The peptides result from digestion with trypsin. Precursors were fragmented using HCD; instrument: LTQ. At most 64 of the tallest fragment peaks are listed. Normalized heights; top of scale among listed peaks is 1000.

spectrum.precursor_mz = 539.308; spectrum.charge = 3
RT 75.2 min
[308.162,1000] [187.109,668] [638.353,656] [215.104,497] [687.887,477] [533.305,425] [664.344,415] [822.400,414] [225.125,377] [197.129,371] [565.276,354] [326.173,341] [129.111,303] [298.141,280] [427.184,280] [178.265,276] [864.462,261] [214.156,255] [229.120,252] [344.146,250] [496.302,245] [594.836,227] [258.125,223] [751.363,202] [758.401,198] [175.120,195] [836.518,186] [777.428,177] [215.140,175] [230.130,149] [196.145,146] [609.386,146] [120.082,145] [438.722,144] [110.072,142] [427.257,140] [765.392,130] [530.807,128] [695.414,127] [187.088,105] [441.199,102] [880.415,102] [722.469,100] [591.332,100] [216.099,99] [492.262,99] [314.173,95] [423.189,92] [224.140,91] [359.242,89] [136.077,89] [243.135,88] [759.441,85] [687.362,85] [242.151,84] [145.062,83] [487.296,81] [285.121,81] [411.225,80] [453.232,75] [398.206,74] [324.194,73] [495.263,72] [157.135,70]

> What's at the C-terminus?
R (arginine).

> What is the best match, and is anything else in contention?
QIVSGASHNLLHLAR
Confidence: very strong, 99%
Runners-up: n/a

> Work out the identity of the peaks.
y12^2 638.353 | y13^2 687.887 | parent-18^3 533.305 | b2-17 225.125 | a2 214.156 | y4 496.302 | y11^2 594.836 | y1 175.120 | y7 836.518 | y5 609.386 | b9-18^2 438.722 | immonium H 110.072 | y9^2 530.807 | y6 722.469 | int. SGA 216.099 | b2-18 224.140 | y3 359.242 | b2 242.151 | y8^2 487.296 | b4-17 411.225 | b3-17 324.194 | b10-18^2 495.263